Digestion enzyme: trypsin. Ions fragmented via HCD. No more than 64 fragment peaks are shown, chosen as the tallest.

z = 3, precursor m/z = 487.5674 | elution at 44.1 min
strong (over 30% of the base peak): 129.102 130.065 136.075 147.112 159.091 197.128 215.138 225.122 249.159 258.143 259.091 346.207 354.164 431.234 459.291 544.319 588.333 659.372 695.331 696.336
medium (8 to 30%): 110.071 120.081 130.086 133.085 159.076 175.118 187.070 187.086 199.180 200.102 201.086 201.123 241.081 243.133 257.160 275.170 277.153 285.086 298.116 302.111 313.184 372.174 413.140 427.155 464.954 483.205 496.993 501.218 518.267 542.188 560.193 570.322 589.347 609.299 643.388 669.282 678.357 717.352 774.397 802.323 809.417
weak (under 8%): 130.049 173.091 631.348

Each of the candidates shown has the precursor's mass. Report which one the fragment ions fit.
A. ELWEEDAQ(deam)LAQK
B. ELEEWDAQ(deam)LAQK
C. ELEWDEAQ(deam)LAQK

Select B (ELEEWDAQ(deam)LAQK). Matching the b and y ions to the spectrum gives 9 for A, 11 for B and 9 for C.

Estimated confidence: 99%
Peak assignments:
- 129.102: y1-H2O
- 130.086: y1-NH3
- 147.112: y1
- 159.076: internal DA-CO
- 159.091: W immonium
- 173.091: internal AQ(deam)-CO
- 187.070: internal DA
- 200.102: internal AQ
- 201.086: internal AQ(deam)
- 215.138: a2
- 225.122: b2-H2O
- 241.081: internal EE-H2O
- 243.133: b2
- 257.160: y2-H2O
- 258.143: y2-NH3
- 259.091: internal EE
- 275.170: y2
- 302.111: internal WD
- 313.184: internal LAQ
- 346.207: y3
- 354.164: b3-H2O
- 372.174: b3
- 459.291: y4
- 483.205: b4-H2O
- 501.218: b4
- 560.193: internal EEWD
- 588.333: y5
- 659.372: y6
- 669.282: b5-H2O
- 774.397: y7
- 802.323: b6